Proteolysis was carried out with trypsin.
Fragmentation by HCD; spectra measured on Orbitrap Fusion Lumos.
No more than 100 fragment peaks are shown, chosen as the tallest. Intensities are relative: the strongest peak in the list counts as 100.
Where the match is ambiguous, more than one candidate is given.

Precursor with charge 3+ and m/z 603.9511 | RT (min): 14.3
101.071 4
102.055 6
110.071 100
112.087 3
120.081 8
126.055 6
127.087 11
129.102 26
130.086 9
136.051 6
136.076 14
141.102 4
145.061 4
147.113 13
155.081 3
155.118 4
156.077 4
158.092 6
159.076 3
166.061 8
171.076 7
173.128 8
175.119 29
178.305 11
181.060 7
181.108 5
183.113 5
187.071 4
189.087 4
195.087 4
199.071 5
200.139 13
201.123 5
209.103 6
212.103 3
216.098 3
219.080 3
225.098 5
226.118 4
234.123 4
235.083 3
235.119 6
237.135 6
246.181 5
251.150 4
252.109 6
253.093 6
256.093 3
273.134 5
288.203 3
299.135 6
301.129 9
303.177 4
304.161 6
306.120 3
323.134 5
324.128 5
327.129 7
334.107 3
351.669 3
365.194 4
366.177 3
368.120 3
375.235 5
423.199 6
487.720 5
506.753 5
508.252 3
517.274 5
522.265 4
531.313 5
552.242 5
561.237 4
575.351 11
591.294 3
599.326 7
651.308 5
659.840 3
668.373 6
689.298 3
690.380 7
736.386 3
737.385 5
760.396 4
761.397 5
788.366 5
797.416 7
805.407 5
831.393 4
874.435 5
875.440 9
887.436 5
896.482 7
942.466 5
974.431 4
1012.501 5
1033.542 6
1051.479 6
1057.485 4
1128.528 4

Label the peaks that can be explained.
147.113 = y1 +K; 246.181 = y2 +V; 173.128 = y3 2+ +V; 531.313 = y5 +GE; 668.373 = y6 +H; 797.416 = y7 +E; 896.482 = y8 +V; 1033.542 = y9 +H; 517.274 = y9 2+; 659.840 = y12 2+ +ADV; 129.102 = y1-H2O; 130.086 = y1-NH3; 199.071 = b2-H2O; 256.093 = b3-H2O; 327.129 = b4-H2O; 102.055 = a1; 189.087 = a2; 216.098 = SGA internal; 306.120 = EHG-H2O internal; 324.128 = EHG internal; 334.107 = M(ox)AD internal; 366.177 = HVE internal; 423.199 = ADVH internal; 110.071 = imm H

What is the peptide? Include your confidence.
ESGAM(ox)ADVHVEHGEVVK [99%]

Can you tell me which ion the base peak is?
That peak, m/z 110.071, is imm H: the immonium ion of histidine.

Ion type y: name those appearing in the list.
y1, y2, y3, y5, y6, y7, y8, y9 and y12.